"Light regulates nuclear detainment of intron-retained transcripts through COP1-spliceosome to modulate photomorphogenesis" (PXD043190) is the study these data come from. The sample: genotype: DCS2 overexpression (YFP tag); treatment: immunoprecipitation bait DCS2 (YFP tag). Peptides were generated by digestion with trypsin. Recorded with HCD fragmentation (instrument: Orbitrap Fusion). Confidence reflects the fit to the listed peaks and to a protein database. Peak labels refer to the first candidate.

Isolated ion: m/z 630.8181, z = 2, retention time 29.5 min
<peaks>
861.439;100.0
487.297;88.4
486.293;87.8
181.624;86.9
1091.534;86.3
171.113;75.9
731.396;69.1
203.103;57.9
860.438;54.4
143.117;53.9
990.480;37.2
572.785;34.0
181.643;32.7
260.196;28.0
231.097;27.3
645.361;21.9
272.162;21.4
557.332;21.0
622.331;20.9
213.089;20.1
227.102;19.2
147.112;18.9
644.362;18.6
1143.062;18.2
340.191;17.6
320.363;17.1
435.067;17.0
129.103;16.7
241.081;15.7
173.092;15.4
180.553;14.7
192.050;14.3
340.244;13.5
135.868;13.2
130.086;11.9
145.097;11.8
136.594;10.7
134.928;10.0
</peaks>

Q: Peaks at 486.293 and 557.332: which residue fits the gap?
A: The observed gap, 71.039, agrees with the residue mass of alanine (A), 71.037.

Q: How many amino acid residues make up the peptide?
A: 12 residues long.

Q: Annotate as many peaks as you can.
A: 129.103 (y1-H2O) | 130.086 (y1-NH3) | 143.117 (a2) | 147.112 (y1) | 171.113 (b2) | 260.196 (y2) | 272.162 (b3) | 486.293 (y4) | 557.332 (y5) | 644.362 (y6) | 731.396 (y7) | 860.438 (y8)

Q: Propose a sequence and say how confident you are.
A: VATEESSAPEIK (confident)

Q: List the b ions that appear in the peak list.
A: b2 and b3.

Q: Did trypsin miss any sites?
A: No missed sites.

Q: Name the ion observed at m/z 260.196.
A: The peak at m/z 260.196 comes from y2, that is, the last 2 residues (IK), charge 1+.